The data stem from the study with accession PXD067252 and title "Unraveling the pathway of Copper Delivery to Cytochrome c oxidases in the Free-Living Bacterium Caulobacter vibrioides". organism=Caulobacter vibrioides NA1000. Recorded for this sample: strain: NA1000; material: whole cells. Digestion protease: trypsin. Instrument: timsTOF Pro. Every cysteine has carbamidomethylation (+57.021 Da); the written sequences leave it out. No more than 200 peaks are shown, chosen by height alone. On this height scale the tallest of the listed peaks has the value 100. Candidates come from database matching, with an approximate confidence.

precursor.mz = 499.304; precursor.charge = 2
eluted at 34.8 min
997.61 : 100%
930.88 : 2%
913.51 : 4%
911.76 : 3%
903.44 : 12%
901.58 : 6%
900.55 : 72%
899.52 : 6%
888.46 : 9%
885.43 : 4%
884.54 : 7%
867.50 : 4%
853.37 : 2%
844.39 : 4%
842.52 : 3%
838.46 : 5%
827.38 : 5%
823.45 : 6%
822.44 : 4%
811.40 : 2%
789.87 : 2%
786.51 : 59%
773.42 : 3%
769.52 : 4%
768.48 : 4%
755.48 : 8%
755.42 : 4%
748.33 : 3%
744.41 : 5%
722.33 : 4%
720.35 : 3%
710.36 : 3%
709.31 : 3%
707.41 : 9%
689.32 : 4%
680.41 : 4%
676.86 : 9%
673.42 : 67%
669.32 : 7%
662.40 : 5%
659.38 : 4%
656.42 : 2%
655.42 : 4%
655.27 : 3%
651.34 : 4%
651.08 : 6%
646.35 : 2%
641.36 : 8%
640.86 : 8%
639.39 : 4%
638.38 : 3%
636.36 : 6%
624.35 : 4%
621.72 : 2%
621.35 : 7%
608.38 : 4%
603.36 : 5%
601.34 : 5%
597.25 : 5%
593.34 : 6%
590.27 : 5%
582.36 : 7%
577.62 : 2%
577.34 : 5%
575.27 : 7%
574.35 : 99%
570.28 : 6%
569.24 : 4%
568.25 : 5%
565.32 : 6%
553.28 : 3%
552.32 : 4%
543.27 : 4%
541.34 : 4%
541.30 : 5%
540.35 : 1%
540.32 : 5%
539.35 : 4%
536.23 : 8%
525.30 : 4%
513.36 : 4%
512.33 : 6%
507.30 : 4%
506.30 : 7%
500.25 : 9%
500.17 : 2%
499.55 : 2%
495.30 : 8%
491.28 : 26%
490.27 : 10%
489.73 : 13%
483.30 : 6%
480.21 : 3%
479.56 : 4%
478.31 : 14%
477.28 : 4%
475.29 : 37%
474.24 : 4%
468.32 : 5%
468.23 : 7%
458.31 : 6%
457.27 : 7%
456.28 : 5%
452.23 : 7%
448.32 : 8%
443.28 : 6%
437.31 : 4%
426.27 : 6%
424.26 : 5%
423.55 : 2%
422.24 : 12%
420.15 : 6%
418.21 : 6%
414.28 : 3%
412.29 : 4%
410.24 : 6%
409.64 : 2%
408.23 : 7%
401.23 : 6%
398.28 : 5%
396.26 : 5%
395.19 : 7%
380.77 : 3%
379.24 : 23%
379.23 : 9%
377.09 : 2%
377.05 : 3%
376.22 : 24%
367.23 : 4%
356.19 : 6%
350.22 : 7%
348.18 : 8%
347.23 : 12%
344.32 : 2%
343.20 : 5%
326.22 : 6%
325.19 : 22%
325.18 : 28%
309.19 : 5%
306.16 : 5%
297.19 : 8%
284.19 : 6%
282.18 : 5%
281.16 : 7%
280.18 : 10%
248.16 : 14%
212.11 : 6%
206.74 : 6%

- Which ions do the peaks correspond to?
  248.16 y2, 376.22 y4, 475.29 y5, 574.35 y6, 673.42 y7, 786.51 y8, 900.55 y9, 212.11 b2, 325.19 b3, 424.26 b4, 457.27 y5-H2O, 655.42 y7-H2O, 506.30 b5-NH3, 297.19 a3, 396.26 a4, 997.61 p, 426.27 NIVV internal, 507.30 b5-NH3 M+1, 656.42 y7-H2O M+1

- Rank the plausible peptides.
  1) PNIVVVGATK (confidence 0.99)

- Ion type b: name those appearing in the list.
  b2, b3 and b4.